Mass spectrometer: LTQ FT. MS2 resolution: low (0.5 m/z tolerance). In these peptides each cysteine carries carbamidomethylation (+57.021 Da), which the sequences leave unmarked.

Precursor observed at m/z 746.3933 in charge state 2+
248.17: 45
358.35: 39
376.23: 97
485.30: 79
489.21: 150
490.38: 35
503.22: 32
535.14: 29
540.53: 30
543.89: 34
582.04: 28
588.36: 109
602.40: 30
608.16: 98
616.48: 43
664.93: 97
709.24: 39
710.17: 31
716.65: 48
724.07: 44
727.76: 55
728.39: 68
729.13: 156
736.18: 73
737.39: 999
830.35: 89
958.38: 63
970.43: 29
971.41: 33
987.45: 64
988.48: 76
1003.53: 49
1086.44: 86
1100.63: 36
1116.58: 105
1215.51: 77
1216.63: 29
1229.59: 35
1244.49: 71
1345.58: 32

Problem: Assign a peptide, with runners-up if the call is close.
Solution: PKTTPHP(ox)EVP(ox)QTK, high, 90%

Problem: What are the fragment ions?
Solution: y2+ at 248.17, y3+ at 376.23, y4+ at 489.21, y5+ at 588.36, y7+ at 830.35, b9+ at 1003.53, b10+ at 1116.58, b11+ at 1244.49, b12+ at 1345.58, y3-H2O+ at 358.35, parent-H2O++ at 737.39, y4+ isotope at 490.38